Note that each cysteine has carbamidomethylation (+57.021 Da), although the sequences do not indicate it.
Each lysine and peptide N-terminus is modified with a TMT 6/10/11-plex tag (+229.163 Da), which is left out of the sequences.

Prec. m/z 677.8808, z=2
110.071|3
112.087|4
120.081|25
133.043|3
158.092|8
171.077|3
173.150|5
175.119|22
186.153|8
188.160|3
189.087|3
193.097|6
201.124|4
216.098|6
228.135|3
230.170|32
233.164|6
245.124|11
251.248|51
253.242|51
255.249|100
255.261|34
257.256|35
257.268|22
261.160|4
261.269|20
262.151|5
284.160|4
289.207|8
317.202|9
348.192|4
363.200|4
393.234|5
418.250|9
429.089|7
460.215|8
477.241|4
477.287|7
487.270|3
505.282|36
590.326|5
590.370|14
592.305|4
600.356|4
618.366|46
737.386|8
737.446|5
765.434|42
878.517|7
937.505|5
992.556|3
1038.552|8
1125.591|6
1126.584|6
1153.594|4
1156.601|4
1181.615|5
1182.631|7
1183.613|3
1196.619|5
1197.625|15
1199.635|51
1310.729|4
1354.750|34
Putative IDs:
- STSIFINTSR - very strong, 99%
Elemental formula: C56[13C]4H100N15[15N]O19
Mass error: +1.1 ppm
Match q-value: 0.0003
From protein: Glyoxylate reductase/hydroxypyruvate reductase (A0A3Q2GP95)
Location: 266-275
Measured neutral mass: 1353.747 Da
Residues whose order the peaks leave open: none
Labelled peaks: immonium R-NH3 112.087 | immonium F 120.081 | y1-NH3+ 158.092 | y1+ 175.119 | tag ion 230.170 | y2-NH3+ 245.124 | y2+ 262.151 | a1+ 289.207 | b1+ 317.202 | int SIF 348.192 | y3+ 363.200 | b2+ 418.250 | y4-NH3+ 460.215 | y4+ 477.241 | a3+ 477.287 | b3-H2O+ 487.270 | b3+ 505.282 | y5+ 590.326 | a4+ 590.370 | b4-H2O+ 600.356 | b4+ 618.366 | b5+ 765.434 | b6+ 878.517 | y8+ 937.505 | b7+ 992.556 | y9+ 1038.552 | p+ 1354.750

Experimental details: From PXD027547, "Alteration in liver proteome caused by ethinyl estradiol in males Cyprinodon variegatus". In terms of species, the sample is from Cyprinodon variegatus. Recorded for this sample: run type: fraction series; material: liver; sex: male; TMT mix: 5 ethinyl estradiol 100 ng/L pools and 5 solvent control (DMSO) pools; time: 7 days exposure. Cleavage enzyme: trypsin. MS used: LTQ Orbitrap Elite.